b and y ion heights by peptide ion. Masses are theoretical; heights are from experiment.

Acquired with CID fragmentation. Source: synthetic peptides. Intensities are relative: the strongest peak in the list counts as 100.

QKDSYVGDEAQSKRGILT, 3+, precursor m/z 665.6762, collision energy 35
BEGIN PEAKS
Mz 869.934 Int 100 = y16++
Mz 687.373 Int 63 = y13++
Mz 687.451 Int 63 = y6
Mz 637.839 Int 49 = y12++
Mz 487.293 Int 45 = y9++
Mz 812.420 Int 44 = y15++
Mz 611.273 Int 36 = b11++
Mz 768.904 Int 29 = y14++
Mz 774.483 Int 11 = y7
Mz 609.328 Int 9 = y11++
Mz 893.400 Int 9 = b8
Mz 559.356 Int 7 = y5
Mz 902.542 Int 5 = y8
Mz 938.482 Int 4 = b17++
Mz 403.255 Int 3 = y4
Mz 973.579 Int 3 = y9
Mz 387.745 Int 3 = y7++
Mz 451.775 Int 3 = y8++
Mz 881.940 Int 2 = b16++
Mz 547.243 Int 2 = b10++
Mz 796.887 Int 2 = b14++
Mz 1102.621 Int 2 = y10
Mz 233.150 Int 2 = y2
Mz 778.373 Int 1 = b7
Mz 1274.670 Int 1 = y12
Mz 622.283 Int 1 = b5
Mz 933.981 Int 1 = y17++
Mz 372.188 Int 1 = b3
Mz 344.229 Int 1 = y6++
Mz 511.725 Int 1 = b9++
Mz 825.398 Int 1 = b15++
Mz 1022.443 Int 1 = b9
Mz 447.204 Int 1 = b8++
Mz 311.645 Int 1 = b5++
Mz 721.352 Int 1 = b6
Mz 718.836 Int 1 = b13++
Mz 459.220 Int 1 = b4
Mz 346.234 Int 1 = y3
Mz 257.161 Int 1 = b2
Mz 1093.480 Int 1 = b10
Mz 1217.648 Int 1 = y11
Mz 1221.538 Int 1 = b11
Mz 361.179 Int 1 = b6++
Mz 1308.570 Int 1 = b12
Mz 280.182 Int 1 = y5++
Mz 230.114 Int 1 = b4++
Mz 1373.738 Int 1 = y13
Mz 1623.834 Int 1 = y15
END PEAKS

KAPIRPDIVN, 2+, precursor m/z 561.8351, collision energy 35
BEGIN PEAKS
Mz 923.531 Int 100 = y8
Mz 495.808 Int 76 = b9++
Mz 994.568 Int 37 = y9
Mz 462.269 Int 19 = y8++
Mz 200.139 Int 11 = b2
Mz 446.274 Int 11 = b8++
Mz 778.457 Int 10 = b7
Mz 389.732 Int 7 = b7++
Mz 990.609 Int 5 = b9
Mz 891.541 Int 5 = b8
Mz 713.394 Int 5 = y6
Mz 497.788 Int 4 = y9++
Mz 566.377 Int 2 = b5
Mz 826.478 Int 2 = y7
Mz 345.213 Int 2 = y3
Mz 232.129 Int 2 = y2
Mz 410.276 Int 1 = b4
Mz 460.240 Int 1 = y4
Mz 297.192 Int 1 = b3
Mz 663.430 Int 1 = b6
Mz 332.219 Int 1 = b6++
Mz 357.201 Int 1 = y6++
Mz 557.293 Int 1 = y5
END PEAKS

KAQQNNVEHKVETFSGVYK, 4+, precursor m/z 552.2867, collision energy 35
BEGIN PEAKS
Mz 712.364 Int 100 = y12++
Mz 703.363 Int 84 = b12++
Mz 693.348 Int 61 = y18+++
Mz 647.843 Int 59 = y11++
Mz 761.899 Int 32 = y13++
Mz 684.342 Int 30 = b6
Mz 342.675 Int 21 = b6++
Mz 466.266 Int 20 = y4
Mz 700.366 Int 18 = y6
Mz 801.414 Int 14 = y7
Mz 508.268 Int 14 = y13+++
Mz 626.983 Int 13 = y16+++
Mz 310.176 Int 13 = y2
Mz 753.887 Int 13 = b13++
Mz 469.244 Int 12 = b12+++
Mz 525.260 Int 12 = b9++
Mz 818.920 Int 11 = y14++
Mz 392.209 Int 10 = b7++
Mz 638.841 Int 10 = b11++
Mz 589.307 Int 9 = b10++
Mz 930.457 Int 9 = y8
Mz 669.669 Int 9 = y17+++
Mz 579.314 Int 9 = y10++
Mz 570.299 Int 8 = b5
Mz 584.297 Int 7 = y15+++
Mz 948.982 Int 7 = b17++
Mz 328.198 Int 7 = b3
Mz 502.927 Int 7 = b13+++
Mz 432.231 Int 7 = y11+++
Mz 456.257 Int 7 = b4
Mz 456.730 Int 7 = b8++
Mz 1029.525 Int 6 = y9
Mz 939.971 Int 6 = y16++
Mz 783.411 Int 6 = b7
Mz 827.421 Int 6 = b14++
Mz 515.266 Int 5 = y9++
Mz 580.960 Int 5 = b15+++
Mz 1030.513 Int 5 = b18++
Mz 409.245 Int 4 = y3
Mz 632.990 Int 4 = b17+++
Mz 912.453 Int 4 = b8
Mz 475.245 Int 4 = y12+++
Mz 277.153 Int 4 = y5++
Mz 393.207 Int 4 = b10+++
Mz 899.448 Int 4 = b16++
Mz 426.230 Int 3 = b11+++
Mz 1157.620 Int 3 = y10
Mz 401.211 Int 3 = y7++
Mz 350.687 Int 3 = y6++
Mz 200.139 Int 2 = b2
Mz 875.942 Int 2 = y15++
Mz 285.653 Int 2 = b5++
Mz 553.298 Int 2 = y5
Mz 228.632 Int 1 = b4++
Mz 233.637 Int 1 = y4++
Mz 1049.512 Int 1 = b9
Mz 870.937 Int 1 = b15++
Mz 386.545 Int 1 = y10+++
Mz 350.509 Int 1 = b9+++
Mz 546.282 Int 1 = y14+++
Mz 205.126 Int 1 = y3++
Mz 1039.519 Int 1 = y18++
Mz 155.592 Int 1 = y2++
Mz 1405.718 Int 1 = b12
Mz 1177.607 Int 1 = b10
Mz 551.950 Int 1 = b14+++
END PEAKS